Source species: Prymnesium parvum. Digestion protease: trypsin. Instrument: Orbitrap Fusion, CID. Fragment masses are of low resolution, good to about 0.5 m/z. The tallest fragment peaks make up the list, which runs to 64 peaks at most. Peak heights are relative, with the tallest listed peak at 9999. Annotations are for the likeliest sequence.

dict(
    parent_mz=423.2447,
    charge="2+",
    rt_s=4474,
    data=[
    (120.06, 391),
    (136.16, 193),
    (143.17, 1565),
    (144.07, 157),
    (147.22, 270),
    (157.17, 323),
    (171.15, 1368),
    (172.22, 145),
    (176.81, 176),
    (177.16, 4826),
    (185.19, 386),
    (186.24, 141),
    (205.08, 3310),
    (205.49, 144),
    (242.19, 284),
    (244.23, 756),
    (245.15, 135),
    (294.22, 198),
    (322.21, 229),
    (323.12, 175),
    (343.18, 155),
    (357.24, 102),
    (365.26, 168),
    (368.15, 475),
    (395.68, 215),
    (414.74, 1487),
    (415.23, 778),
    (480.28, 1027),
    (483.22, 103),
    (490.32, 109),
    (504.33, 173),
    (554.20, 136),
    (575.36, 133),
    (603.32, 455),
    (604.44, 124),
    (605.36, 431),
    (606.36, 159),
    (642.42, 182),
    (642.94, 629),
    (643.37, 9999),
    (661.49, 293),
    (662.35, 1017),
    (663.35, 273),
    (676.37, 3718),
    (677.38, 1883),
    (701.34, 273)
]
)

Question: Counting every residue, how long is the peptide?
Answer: It contains 8 residues.

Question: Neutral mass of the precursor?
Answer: (m/z − 1.00728) × 2 = 844.475 Da.

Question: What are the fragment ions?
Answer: 147.22 (y1) | 157.17 (a2) | 185.19 (b2) | 244.23 (a3) | 661.49 (y6)

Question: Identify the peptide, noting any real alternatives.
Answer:
* ALSALWGK: 0.90

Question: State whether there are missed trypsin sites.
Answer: Zero missed sites.

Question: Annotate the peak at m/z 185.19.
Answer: Identity of m/z 185.19: b2 - the first 2 residues (AL), charge 1+.

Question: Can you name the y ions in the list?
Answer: y1 and y6.